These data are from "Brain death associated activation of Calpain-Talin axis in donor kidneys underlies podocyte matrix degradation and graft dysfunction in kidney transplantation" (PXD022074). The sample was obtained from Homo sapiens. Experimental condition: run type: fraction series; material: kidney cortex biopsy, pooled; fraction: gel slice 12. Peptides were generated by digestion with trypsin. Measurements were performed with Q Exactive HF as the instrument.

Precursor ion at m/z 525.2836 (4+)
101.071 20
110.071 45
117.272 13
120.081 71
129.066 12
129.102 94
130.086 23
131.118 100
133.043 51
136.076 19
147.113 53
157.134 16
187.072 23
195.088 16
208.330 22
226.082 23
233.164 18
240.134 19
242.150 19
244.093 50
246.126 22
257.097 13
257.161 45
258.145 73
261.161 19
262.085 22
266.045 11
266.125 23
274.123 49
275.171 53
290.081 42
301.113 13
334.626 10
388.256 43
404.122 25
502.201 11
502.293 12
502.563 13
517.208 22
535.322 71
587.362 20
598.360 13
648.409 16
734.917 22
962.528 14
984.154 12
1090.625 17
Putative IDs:
  LC[Carbamidomethyl]ENIAGHLKDAQIFIQK (prob. 0.50)
  LC[Carbamidomethyl]ENIAGHLKDAQLFIQK (prob. 0.50)
Assigned peaks, assuming the first: 101.07: immonium Q | 110.07: immonium H | 120.08: immonium F | 129.07: int AG | 129.10: y1-18 | 130.09: y1-17 | 133.04: immonium C(cam) | 147.11: y1 | 187.07: int DA | 195.09: int GH | 226.08: int EN-18 | 233.16: int IF-28 | 242.15: int QI | 244.09: int EN | 246.13: a2 | 257.16: y2-18 | 258.15: y2-17 | 261.16: int IF | 262.09: int C[Carbamidomethyl]E-28 | 266.13: int AGH | 274.12: b2 | 275.17: y2 | 290.08: int C[Carbamidomethyl]E | 388.26: y3 | 404.12: int C[Carbamidomethyl]EN | 517.21: b4 | 535.32: y4 | 648.41: y5 | 734.92: y13^2 | 962.53: y8 | 1090.63: y9